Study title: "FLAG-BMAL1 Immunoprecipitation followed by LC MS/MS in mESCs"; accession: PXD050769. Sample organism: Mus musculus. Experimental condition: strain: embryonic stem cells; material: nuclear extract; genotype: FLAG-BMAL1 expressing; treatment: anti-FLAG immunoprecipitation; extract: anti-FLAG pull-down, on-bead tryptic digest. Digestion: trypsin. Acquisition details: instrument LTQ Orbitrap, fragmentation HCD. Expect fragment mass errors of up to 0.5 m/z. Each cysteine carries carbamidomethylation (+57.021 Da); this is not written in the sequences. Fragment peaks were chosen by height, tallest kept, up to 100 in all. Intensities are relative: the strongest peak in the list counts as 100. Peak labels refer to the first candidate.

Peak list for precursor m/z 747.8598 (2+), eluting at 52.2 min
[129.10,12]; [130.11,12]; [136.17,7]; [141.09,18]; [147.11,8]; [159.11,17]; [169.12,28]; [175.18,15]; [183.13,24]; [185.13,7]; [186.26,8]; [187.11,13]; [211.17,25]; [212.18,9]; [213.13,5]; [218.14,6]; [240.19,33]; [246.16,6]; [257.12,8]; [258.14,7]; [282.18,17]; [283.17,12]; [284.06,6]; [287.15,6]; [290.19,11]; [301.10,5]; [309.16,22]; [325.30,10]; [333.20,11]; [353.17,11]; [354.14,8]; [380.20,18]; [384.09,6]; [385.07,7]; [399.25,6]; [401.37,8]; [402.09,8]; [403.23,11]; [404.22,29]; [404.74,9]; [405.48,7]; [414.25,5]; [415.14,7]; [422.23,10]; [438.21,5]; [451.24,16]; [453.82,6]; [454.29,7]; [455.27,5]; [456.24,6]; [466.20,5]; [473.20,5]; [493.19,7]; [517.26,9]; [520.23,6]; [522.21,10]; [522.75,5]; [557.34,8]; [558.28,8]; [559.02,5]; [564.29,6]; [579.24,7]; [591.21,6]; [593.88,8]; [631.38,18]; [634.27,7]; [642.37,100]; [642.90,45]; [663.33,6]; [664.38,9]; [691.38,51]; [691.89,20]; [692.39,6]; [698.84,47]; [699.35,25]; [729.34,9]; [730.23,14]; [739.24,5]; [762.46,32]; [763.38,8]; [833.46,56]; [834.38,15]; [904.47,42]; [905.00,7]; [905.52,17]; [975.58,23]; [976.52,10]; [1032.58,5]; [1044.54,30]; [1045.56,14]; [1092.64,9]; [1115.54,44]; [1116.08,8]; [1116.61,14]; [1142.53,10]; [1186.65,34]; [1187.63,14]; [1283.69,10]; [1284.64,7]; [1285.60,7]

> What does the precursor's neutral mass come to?
From (m/z − 1.00728) × 2 we get 1493.705 Da.

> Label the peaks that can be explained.
642.37	y14-H3PO4^2
833.46	y8
691.38	y14^2
698.84	parent-H3PO4^2
642.90	y13^2
1115.54	y12-H3PO4
904.47	y9
1186.65	y13-H3PO4
762.46	y7
1044.54	y11-H3PO4
404.22	y4
211.17	b2
183.13	a2
975.58	y10
631.38	y6
282.18	b3
834.38	y8 iso1
175.18	y1
1187.63	y13-H3PO4 iso1
1045.56	y11-H3PO4 iso1
333.20	y3
353.17	b4
422.23	b5-H3PO4
1142.53	y11
1283.69	y14-H3PO4
976.52	y10 iso1
325.30	a4
517.26	y5
763.38	y7 iso1
593.88	y13-H3PO4^2
493.19	b6-H3PO4
564.29	b7-H3PO4
246.16	y2
520.23	b5
591.21	b6
522.75	y11-H3PO4^2

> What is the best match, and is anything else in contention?
IPAAS(ph)AAAMNLASAR (99%)